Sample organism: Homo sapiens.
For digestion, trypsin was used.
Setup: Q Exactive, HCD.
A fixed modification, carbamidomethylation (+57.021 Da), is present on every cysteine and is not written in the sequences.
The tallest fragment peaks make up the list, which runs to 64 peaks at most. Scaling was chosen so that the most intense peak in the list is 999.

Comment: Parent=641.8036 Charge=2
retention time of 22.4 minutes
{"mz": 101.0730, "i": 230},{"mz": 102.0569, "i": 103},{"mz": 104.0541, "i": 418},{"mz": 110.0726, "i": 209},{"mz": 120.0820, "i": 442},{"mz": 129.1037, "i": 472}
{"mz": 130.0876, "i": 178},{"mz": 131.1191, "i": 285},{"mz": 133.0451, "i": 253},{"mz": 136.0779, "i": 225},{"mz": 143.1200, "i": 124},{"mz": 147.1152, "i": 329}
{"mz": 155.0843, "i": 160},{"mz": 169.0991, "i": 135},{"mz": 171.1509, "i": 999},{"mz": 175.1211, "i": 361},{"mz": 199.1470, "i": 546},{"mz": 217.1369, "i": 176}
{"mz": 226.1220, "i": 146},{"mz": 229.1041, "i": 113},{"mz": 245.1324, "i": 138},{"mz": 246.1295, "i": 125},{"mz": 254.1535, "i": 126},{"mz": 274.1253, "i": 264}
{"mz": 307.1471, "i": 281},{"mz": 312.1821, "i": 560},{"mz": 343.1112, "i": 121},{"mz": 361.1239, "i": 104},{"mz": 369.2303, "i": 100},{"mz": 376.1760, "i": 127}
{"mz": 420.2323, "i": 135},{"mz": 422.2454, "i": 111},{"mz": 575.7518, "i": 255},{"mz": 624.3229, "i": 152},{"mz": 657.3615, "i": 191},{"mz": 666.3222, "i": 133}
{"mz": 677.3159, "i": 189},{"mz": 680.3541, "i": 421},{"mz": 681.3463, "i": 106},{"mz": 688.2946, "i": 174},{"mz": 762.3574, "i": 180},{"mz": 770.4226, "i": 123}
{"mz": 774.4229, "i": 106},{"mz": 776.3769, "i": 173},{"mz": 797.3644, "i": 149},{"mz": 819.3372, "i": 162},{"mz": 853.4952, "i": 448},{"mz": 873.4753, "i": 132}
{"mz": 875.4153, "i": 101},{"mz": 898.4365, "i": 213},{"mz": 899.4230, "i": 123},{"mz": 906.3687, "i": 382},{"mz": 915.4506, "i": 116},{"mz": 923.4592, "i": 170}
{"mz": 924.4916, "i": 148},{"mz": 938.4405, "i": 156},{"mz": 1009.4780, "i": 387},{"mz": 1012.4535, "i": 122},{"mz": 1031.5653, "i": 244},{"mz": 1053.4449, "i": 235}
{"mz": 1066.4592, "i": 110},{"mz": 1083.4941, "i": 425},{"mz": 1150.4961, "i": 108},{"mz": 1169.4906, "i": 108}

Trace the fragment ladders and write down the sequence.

With m/z 641.8036 and charge 2+, the precursor has a neutral mass of 1281.593 Da.

y series from the C-terminal end, starting value H2O + H+ (19.018):
y1 147.1152: +128.0974 = K
y2 307.1471: +160.0319 = C(+57.02)
y3 420.2323: +113.0852 = L/I
y5 680.3541: +260.1218 = perhaps L/I + M(+15.99), or P + Y (order unknown)
y7 938.4405: +258.0864 = a gap consistent with E + E
y8 1009.4780: +71.0375 = A
From the last y ion to the whole peptide (MH+): 273.12 = perhaps C(+57.02) + L/I, or S + W (order unknown)

What the steps support is (273.12 Da)A(258.0864 Da)(260.1218 Da)LCK; they leave the rest open. Mass does not tell L from I, so L stands for either.

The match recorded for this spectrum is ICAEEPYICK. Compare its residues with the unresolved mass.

- IC(cam): calculated 273.115, observed 273.12
- EE: calculated 258.085, observed 258.0864
- PY: calculated 260.116, observed 260.1218
Peptide mass: 1281.573 Da (calculated).

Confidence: 99%
Matched peaks: y1 at 147.1152 | y2 at 307.1471 | y3 at 420.2323 | y5 at 680.3541 | y7 at 938.4405 | y8 at 1009.4780 | b2 at 274.1253 | y1-H2O at 129.1037 | y1-NH3 at 130.0876 | a2 at 246.1295 | immonium E at 102.0569 | immonium C(cam) at 133.0451 | immonium Y at 136.0779